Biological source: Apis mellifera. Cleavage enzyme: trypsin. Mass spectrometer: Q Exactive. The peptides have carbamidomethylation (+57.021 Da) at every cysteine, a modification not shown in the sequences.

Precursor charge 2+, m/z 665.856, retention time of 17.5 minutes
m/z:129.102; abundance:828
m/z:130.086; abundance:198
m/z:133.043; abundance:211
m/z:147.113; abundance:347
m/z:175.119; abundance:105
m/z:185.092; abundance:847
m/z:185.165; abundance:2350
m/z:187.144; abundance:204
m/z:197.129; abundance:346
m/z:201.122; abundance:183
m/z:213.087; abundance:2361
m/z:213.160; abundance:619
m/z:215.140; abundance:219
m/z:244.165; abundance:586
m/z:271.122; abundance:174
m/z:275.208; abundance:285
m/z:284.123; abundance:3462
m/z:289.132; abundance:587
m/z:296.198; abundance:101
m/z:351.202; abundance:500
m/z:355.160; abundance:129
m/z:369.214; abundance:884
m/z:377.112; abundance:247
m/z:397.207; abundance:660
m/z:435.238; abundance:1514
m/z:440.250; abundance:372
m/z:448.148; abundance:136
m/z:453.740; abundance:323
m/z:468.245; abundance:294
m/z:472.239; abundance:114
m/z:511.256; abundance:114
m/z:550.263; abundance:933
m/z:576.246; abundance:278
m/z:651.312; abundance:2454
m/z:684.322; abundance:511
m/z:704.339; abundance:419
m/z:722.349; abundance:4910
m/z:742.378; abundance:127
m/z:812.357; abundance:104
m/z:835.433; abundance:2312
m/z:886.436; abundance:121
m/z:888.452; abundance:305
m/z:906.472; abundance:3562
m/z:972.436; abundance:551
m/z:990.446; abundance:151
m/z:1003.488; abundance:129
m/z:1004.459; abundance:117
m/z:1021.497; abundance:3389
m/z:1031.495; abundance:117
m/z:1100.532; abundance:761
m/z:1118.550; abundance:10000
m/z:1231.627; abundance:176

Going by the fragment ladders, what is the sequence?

The neutral mass of the precursor (m/z 665.856, 2+) is 1329.697 Da.

y-ion series, C-terminus onward, starting at 19.018 (water plus a proton):
y1 147.113: +128.095 = K
y2 275.208: +128.095 = K
y3 435.238: +160.030 = C(+57.02)
y4 550.263: +115.025 = D
y5 651.312: +101.049 = T
y6 722.349: +71.037 = A
y7 835.433: +113.084 = L/I
y8 906.472: +71.039 = A
y9 1021.497: +115.025 = D
y10 1118.550: +97.053 = P
y11 1231.627: +113.077 = L/I
Last y ion to whole peptide (MH+): 99.08 = V

The spectrum is assigned to VLPDALATDCKK, calculated mass 1329.696 Da. The masses do not tell L from I, so that choice is not read from the ladders.

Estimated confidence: very strong
Assignments:
147.11: y1
275.21: y2
435.24: y3
550.26: y4
651.31: y5
722.35: y6
835.43: y7
906.47: y8
453.74: y8++
1021.50: y9
511.26: y9++
1118.55: y10
1231.63: y11
213.16: b2
129.10: y1-H2O
130.09: y1-NH3
704.34: y6-H2O
888.45: y8-H2O
1003.49: y9-H2O
1100.53: y10-H2O
185.17: a2
185.09: int(PD-CO)
213.09: int(PD)
284.12: int(PDA)
289.13: int(CK)
377.11: int(TDC)
397.21: int(LPDA)
448.15: int(ATDC)
468.25: int(PDALA)
133.04: immonium C(cam)